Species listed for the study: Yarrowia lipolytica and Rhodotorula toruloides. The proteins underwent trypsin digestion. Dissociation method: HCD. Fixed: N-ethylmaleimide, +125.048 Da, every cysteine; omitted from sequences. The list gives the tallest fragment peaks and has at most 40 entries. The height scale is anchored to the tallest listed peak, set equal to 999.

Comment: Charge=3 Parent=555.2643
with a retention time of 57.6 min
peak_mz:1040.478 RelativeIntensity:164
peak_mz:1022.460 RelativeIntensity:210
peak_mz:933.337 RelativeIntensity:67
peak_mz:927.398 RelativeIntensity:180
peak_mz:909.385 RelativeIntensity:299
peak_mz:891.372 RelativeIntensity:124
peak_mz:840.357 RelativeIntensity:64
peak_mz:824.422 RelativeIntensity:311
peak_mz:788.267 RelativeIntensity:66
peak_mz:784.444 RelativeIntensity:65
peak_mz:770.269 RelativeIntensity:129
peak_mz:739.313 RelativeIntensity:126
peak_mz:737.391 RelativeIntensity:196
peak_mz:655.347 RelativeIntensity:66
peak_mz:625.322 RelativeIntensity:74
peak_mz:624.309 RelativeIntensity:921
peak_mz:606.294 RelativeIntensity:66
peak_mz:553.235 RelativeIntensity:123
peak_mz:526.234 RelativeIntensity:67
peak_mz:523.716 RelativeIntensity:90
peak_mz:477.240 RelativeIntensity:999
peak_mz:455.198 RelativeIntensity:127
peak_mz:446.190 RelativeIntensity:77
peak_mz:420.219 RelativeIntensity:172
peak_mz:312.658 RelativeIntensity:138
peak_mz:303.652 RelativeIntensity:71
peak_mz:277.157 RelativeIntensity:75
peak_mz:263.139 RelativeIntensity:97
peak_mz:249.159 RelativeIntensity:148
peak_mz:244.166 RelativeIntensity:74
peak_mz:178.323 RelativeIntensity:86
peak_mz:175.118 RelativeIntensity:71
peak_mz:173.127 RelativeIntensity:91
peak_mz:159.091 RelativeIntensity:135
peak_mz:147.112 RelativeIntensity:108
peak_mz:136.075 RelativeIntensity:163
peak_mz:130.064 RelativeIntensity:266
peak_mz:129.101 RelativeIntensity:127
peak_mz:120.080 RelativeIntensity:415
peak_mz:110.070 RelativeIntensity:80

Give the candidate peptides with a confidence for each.
1. SEHAQWTSLFGSGTR, probability 99%

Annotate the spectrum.
Imm-H 110.07, Imm-F 120.08, Imm-W 159.09, y1 175.12, y6-H2O++ 303.65, y6++ 312.66, y4 420.22, b8-H2O++ 455.20, y5 477.24, b5 553.24, y6-H2O 606.29, y6 624.31, y7 737.39, b6 739.31, y8 824.42, b7 840.36, b8-H2O 909.39, b8 927.40, b9-H2O 1022.46, b9 1040.48

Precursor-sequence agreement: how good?
The calculated m/z comes out at 555.2656, for an error of -2.4 ppm.

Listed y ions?
y1, y4, y5, y6, y7 and y8.